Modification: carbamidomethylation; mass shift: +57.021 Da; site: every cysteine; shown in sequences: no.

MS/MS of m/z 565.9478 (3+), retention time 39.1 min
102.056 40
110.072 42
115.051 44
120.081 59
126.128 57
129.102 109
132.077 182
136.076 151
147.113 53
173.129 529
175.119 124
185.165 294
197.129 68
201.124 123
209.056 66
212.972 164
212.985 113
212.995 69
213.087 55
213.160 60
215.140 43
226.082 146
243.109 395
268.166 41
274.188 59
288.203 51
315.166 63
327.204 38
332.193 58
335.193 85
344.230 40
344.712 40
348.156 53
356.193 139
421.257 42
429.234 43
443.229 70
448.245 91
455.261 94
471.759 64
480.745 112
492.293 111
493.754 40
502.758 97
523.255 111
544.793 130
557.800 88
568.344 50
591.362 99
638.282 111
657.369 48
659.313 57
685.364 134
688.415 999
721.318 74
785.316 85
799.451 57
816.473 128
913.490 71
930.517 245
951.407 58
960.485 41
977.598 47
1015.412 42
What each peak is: 147.113 = y1 +K | 335.193 = y3 +ST | 523.255 = y5 +GM | 638.282 = y6 +D | 785.316 = y7 +M[+15.9949] | 1015.412 = y9 +TE | 213.160 = b2 +VI | 327.204 = b3 +N | 455.261 = b4 +Q | 568.344 = b5 +I | 129.102 = y1-H2O | 721.318 = y7-CH4SO | 951.407 = y9-CH4SO | 185.165 = a2 | 102.056 = E immonium
Peptide candidates:
1. VINQILTEM[+15.9949]DGMSTK, probable, 90%
Theoretical neutral mass: 1694.8219 Da
Error: -0.2 ppm
Explained intensity: 18%
Bonds covered: 10 of 14
Protein: Transitional endoplasmic reticulum ATPase (VCP, P55072)
Location: 600-614
Order taken from the database: V1-I2, T7-E8, G11-M12, S13-T14

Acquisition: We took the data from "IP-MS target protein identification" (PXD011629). Recorded for this sample: material: SDS-PAGE gel band of immunoprecipitate; treatment: immunoprecipitation with monoclonal antibody; extract: antibody pull-down, in-gel digest. Protein cleavage by trypsin. The spectra were recorded with HCD fragmentation.